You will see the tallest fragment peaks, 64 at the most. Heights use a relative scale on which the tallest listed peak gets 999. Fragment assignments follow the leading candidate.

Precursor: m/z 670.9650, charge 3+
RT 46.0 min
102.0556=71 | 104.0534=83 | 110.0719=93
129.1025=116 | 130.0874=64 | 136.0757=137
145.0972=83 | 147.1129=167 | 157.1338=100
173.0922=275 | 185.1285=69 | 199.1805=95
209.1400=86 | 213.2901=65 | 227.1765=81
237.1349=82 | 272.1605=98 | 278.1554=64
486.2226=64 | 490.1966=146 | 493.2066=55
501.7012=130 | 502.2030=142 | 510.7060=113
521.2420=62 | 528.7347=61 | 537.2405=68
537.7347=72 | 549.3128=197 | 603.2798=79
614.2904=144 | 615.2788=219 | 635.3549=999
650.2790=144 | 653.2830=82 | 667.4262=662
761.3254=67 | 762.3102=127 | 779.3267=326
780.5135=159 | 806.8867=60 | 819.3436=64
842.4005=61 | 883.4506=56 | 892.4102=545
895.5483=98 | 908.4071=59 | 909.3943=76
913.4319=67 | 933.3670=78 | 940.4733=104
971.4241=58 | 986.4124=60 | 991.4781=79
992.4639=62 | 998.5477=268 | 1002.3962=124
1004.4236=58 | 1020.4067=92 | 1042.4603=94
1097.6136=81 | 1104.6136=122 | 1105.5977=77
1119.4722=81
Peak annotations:
  102.06 immonium E
  104.05 immonium M
  129.10 y1-H2O
  130.09 y1-NH3
  147.11 y1
  278.16 y2
  486.22 b4
  501.70 b9-H2O^2
  502.20 b9-H2O^2 13C
  510.71 b9^2
  521.24 y4
  615.28 b5
  650.28 y5
  761.33 y6-H2O
  762.31 b6
  779.33 y6
  819.34 b7
  892.41 y7
  933.37 b8
  991.48 y8
  1002.40 b9-H2O
  1020.41 b9
  1119.47 b10
Peptide matches: {"N[+0.9840]RDVEM[+15.9949]GNSVIEENEMK": "strong, 95%"}
Modifications: deamidation on N1 and oxidation on M6
Elemental formula: C79H131N23O34S2
Calculated mass: 2009.8670 Da
Precursor mass error: +3.1 ppm
Bond coverage: 12 of 16
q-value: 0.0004

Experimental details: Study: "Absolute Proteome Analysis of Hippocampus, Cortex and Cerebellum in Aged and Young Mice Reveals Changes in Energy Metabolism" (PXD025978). The sample was taken from Mus musculus. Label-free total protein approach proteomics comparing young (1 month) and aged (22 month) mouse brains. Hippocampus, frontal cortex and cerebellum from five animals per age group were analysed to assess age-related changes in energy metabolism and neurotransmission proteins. Experimental condition: strain: C57BL/10J; extract: SDS lysate, MED FASP LysC and trypsin digest. Proteins were subjected to digestion with trypsin. Fragmentation was carried out by HCD, with Q Exactive HF as the instrument.